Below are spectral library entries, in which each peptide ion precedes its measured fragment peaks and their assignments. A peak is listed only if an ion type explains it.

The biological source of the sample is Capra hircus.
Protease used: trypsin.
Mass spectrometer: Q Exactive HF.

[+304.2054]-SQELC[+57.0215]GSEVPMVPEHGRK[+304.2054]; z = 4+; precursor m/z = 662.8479
102.055 305 immonium E
110.071 386 immonium H
133.043 331 immonium C(cam)
199.072 137 internal SE-H2O
201.105 544 internal PM-CO
217.083 69 internal SE
229.101 699 internal PM
287.081 154 internal C[+57.0215]GS-H2O
305.092 76 internal C[+57.0215]GS
305.210 230 whole tag
392.241 152 b1
401.252 97 y4++
451.314 452 y1
502.289 70 b2-H2O
505.788 115 y6-NH3++
514.299 999 y6++
520.302 193 b2
563.833 276 y7++
621.347 95 a3
629.356 145 y8++
649.342 840 b3
677.879 705 y9++
734.430 98 a4
762.429 529 b4
801.496 98 y4
922.454 212 b5
979.482 71 b6
1010.562 98 y6-NH3
1027.589 764 y6
1048.508 116 b7-H2O
1167.560 67 a8
1195.544 179 b8
Match confidence: 99%

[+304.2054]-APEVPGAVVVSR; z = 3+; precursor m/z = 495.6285
102.055 76 immonium E
112.087 63 immonium R-NH3
127.086 97 internal PG-CO
155.082 280 internal PG
158.093 56 y1-NH3
171.149 58 internal VV-CO
175.119 247 y1
199.108 38 internal PE-CO
199.142 63 internal VV
226.118 335 internal PGA
227.101 142 internal PE
228.134 85 internal GAV
245.125 80 y2-NH3
262.151 77 y2
325.188 183 internal VPGA
327.203 100 internal GAVV
344.194 53 y3-NH3
348.253 51 a1
361.219 118 y3
376.245 999 b1
392.735 63 y8++
424.258 102 internal PGAVV
460.288 295 y4
473.304 39 b2
559.357 151 y5
574.345 100 a3
602.339 589 b3
630.393 174 y6
673.419 44 a4
687.412 544 y7
701.416 63 b4
784.466 572 y8
Match confidence: 99%